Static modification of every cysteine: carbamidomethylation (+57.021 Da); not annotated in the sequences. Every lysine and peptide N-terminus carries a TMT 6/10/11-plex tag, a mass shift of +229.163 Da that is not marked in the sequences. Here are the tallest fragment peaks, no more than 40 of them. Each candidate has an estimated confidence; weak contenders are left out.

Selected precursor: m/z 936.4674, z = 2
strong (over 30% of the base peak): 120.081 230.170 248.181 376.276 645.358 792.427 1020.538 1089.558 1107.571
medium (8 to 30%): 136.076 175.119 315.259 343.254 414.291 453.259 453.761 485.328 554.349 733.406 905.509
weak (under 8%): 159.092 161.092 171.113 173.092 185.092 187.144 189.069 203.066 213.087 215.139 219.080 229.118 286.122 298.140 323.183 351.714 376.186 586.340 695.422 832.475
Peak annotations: [(161.092, "y2"), (343.254, "b1"), (414.291, "b2"), (485.328, "b3"), (645.358, "b4"), (792.427, "b5"), (905.509, "b6"), (1020.538, "b7"), (1107.571, "b8"), (1089.558, "b8-H2O"), (315.259, "a1"), (171.113, "internal LG"), (173.092, "internal AT"), (187.144, "internal TL-CO"), (189.069, "internal GM"), (203.066, "internal DS"), (215.139, "internal TL"), (219.080, "internal SM"), (229.118, "internal LD"), (376.186, "internal FLD"), (120.081, "imm(F)"), (230.170, "whole tag")]
Suggested sequence: LAACFLDSMATLGMAA
Chance of being right: 99%
Runners-up: n/a
Calculated monoisotopic mass: 1870.9194 Da
Precursor error: +0.5 ppm
Explained intensity: 70%
Bond coverage: 9 of 15
Measured neutral mass: 1870.920 Da
Cleavage: one end was not made by the enzyme
Order not fixed by the main ion series: M9-M14

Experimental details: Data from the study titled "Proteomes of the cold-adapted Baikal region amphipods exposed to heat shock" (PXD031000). Enzyme used for proteolysis: trypsin. Analysis was carried out on Q Exactive. Fragment peaks have been charge-reduced to 1+ wherever their charge could be determined.